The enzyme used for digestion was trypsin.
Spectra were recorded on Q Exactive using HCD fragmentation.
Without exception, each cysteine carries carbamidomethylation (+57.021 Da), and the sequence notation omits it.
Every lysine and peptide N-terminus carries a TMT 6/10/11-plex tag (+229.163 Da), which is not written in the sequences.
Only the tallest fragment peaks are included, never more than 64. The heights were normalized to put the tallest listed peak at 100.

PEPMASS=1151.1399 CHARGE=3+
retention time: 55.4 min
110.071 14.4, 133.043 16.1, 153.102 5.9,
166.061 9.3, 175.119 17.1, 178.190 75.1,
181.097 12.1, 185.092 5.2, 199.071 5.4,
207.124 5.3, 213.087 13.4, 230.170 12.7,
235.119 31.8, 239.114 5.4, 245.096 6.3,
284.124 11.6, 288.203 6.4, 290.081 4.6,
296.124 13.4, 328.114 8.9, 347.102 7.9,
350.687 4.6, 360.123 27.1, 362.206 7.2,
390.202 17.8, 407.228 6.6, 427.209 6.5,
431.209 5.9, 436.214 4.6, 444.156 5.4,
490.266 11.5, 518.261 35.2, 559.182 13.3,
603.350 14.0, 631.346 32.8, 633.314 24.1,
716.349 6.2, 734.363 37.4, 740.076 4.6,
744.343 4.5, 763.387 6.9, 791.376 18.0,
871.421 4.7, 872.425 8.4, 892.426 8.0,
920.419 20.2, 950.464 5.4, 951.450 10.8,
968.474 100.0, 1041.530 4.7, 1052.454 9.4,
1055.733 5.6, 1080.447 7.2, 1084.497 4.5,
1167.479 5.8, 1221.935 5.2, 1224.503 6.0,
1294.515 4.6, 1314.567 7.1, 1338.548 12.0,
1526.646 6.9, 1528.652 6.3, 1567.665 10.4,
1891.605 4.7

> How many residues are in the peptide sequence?
Length: 27 residues.

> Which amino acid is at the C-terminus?
R = arginine.

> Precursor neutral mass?
3450.398 Da; that is (m/z − 1.00728) times 3.

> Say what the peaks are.
mz,ion
175.119,y1
288.203,y2
633.314,y5
734.363,y6
871.421,y7
436.214,y7++
968.474,y8
1314.567,y11
1526.646,y13
390.202,b1
518.261,b2
631.346,b3
791.376,b4
920.419,b5
1080.447,b6
1167.479,b7
1224.503,b8
1338.548,b9
431.209,y3-NH3
716.349,y6-H2O
427.209,y7-H2O++
950.464,y8-H2O
951.450,y8-NH3
362.206,a1
490.266,a2
603.350,a3
892.426,a5
1052.454,a6
185.092,int DP-CO
207.124,int PH-CO
213.087,int DP
235.119,int PH
239.114,int HT
245.096,int PM[+15.9949]
284.124,int PDA
290.081,int CE
328.114,int DPD
347.102,int DAC
360.123,int DPM[+15.9949]
444.156,int PDAC
559.182,int PDACD
110.071,imm. H
133.043,imm. C(cam)
230.170,cleaved tag

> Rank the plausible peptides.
{"CQLCECSGNIDPM[+15.9949]DPDACDPHTGQCLR": 0.99}